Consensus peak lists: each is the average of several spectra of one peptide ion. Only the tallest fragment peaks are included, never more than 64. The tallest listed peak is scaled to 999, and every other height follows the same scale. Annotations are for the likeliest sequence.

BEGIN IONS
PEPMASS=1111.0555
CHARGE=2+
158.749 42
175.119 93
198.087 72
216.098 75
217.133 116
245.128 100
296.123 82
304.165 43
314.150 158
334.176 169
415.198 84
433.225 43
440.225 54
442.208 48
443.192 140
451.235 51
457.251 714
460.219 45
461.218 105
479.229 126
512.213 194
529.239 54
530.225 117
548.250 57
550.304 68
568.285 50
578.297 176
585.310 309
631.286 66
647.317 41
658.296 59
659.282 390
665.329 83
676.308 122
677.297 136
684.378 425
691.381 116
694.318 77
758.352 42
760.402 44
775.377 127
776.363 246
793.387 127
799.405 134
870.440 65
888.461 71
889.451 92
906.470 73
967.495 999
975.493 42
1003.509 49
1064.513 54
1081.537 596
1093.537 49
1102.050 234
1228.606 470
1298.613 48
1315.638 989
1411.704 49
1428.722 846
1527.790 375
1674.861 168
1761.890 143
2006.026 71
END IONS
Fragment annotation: 175.119 [y1], 198.087 [b2-H2O], 216.098 [b2], 217.133 [internal PF-CO], 245.128 [internal PF], 296.123 [b3-NH3], 334.176 [internal SFV], 440.225 [y4-NH3], 442.208 [b4-H2O], 443.192 [b4-NH3], 457.251 [y4], 460.219 [b4], 479.229 [internal PFSF], 529.239 [b5-H2O], 530.225 [b5-NH3], 568.285 [y5-NH3], 578.297 [internal PFSFV], 585.310 [y5], 676.308 [b6-H2O], 677.297 [b6-NH3], 684.378 [y6], 691.381 [internal PFSFVL], 694.318 [b6], 775.377 [b7-H2O], 776.363 [b7-NH3], 793.387 [b7], 799.405 [y7], 870.440 [y8], 888.461 [b8-H2O], 889.451 [b8-NH3], 906.470 [b8], 967.495 [y9], 975.493 [b9-H2O], 1003.509 [y18++], 1064.513 [y10-NH3], 1081.537 [y10], 1102.050 [prec-H2O++], 1228.606 [y11], 1298.613 [y12-NH3], 1315.638 [y12], 1411.704 [y13-NH3], 1428.722 [y13], 1527.790 [y14], 1674.861 [y15], 1761.890 [y16], 2006.026 [y18]
Candidates, best first:
1. QSPFSFVLSFNPADVQPNAR (secure, 99%)
Modifications: none
Monoisotopic mass: 2220.0964 Da
Intensity explained: 85%
Backbone bonds with an ion: 15 of 19
Species: Escherichia coli
Stretches of unproven order: Q1-S2, P3-F4, P17-A19

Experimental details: Material from Escherichia coli was analysed. Fragmentation was done with HCD.